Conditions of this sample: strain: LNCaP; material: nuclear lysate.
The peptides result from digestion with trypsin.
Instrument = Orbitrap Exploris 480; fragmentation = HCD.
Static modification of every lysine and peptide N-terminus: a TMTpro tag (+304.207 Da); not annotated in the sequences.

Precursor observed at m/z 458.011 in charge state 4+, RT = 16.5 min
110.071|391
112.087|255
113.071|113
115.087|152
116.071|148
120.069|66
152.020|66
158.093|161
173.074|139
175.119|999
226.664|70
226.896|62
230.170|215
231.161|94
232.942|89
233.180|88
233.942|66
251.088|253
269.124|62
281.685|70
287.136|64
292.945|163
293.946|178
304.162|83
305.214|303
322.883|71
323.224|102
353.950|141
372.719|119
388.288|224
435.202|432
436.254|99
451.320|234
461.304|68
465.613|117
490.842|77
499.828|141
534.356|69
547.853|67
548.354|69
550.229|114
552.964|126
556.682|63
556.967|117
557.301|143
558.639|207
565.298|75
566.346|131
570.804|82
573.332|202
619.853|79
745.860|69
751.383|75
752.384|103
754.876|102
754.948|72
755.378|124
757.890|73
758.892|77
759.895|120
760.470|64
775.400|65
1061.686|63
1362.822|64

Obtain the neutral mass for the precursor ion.
M = (m/z − 1.00728) × 4 = 1828.015 Da.

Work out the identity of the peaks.
175.119 y1 +R; 304.162 y2 +E; 435.202 y3 +M; 550.229 y4 +D; 570.804 y7 2+ +ASK; 231.161 b1 2+ +R; 760.470 b4 +EVA; 465.613 b7 3+ +SKD; 158.093 y1-NH3; 287.136 y2-NH3; 573.332 b2-NH3; 112.087 imm R-NH3; 305.214 tag ion

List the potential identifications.
REVASKDMER (confident)

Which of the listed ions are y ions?
y1, y2, y3, y4 and y7.

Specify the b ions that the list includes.
b1, b4 and b7.